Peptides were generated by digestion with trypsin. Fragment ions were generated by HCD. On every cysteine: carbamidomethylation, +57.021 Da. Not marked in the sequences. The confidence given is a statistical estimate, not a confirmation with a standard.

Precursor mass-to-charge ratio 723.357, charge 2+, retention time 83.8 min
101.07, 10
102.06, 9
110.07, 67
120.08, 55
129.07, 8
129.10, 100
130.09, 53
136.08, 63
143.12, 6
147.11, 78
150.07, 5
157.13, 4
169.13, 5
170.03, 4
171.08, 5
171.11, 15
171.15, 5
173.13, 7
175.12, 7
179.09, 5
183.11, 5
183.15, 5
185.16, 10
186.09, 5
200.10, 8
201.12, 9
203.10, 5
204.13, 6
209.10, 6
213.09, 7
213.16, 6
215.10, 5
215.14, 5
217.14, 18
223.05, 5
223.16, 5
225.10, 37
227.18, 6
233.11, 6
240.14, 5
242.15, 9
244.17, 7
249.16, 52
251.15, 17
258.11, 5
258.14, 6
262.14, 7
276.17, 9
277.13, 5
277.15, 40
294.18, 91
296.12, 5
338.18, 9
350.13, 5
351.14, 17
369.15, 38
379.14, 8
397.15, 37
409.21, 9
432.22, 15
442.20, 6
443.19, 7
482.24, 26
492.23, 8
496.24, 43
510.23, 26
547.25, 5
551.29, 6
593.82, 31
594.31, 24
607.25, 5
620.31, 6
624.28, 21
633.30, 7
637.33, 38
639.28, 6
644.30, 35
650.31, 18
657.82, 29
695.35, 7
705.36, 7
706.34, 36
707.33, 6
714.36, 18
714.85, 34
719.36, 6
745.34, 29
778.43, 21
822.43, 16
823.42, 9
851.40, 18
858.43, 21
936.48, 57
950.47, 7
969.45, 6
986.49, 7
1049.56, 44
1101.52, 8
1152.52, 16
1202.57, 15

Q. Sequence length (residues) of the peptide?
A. Number of residues: 13.

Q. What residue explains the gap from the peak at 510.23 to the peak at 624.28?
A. The interval measures 114.05 and matches asparagine (N), residue mass 114.04.

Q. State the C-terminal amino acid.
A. It is lysine (K).

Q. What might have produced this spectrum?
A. GDSHLNVQVSN(+0.98)FK
How sure: 0.99

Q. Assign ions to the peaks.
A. y1 = 147.11 | y2 = 294.18 | y3 = 409.21 | y4 = 496.24 | y7 = 822.43 | y8 = 936.48 | y9 = 1049.56 | y10(2+) = 593.82 | y11(2+) = 637.33 | b4 = 397.15 | b5 = 510.23 | b6 = 624.28 | b8 = 851.40 | b9 = 950.47 | b11 = 1152.52 | b12(2+) = 650.31 | y1-18 = 129.10 | y1-17 = 130.09 | y2-18 = 276.17 | y2-17 = 277.15 | y6-18 = 705.36 | y6-17 = 706.34 | b4-18 = 379.14 | b5-18 = 492.23 | b6-17 = 607.25 | a4 = 369.15 | a5 = 482.24 | precursor-18(2+) = 714.36 | precursor-17(2+) = 714.85 | internal HL-28 = 223.16 | internal SH = 225.10 | internal HL = 251.15 | internal SHL = 338.18 | internal SN(+0.98)F = 350.13 | Imm-Q = 101.07 | Imm-H = 110.07 | Imm-F = 120.08

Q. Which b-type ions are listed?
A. b4, b5, b6, b8, b9, b11 and b12.